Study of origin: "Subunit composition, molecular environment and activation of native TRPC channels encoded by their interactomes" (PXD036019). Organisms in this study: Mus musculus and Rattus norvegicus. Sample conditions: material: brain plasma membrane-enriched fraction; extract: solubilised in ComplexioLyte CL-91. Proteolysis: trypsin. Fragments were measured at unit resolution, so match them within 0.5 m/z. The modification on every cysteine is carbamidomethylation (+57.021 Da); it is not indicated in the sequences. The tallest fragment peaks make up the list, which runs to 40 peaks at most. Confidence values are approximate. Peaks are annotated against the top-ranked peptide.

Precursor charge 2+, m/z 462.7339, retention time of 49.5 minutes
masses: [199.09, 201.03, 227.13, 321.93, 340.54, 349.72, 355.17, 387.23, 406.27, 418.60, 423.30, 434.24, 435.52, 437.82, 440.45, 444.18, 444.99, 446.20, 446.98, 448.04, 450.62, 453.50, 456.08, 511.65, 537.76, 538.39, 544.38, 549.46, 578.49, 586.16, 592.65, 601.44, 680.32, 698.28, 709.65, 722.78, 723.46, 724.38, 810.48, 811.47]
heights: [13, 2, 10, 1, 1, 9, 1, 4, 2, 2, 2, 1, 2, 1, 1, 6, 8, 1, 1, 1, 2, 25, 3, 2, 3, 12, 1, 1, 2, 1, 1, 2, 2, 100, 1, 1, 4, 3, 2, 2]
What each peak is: y5 at 698.28, parent-18^2 at 453.50, a2 at 199.09, y4 at 538.39, b2 at 227.13, y5^2 at 349.72, b3 at 387.23, y3 at 423.30
Interpretation: LICDTFR (confidence 0.99)
Molecular formula: C40H65N11O12S; Calculated monoisotopic mass: 923.4535 Da; Mass error: -0.3 ppm; Matched intensity: 73%; Measured neutral mass: 923.453 Da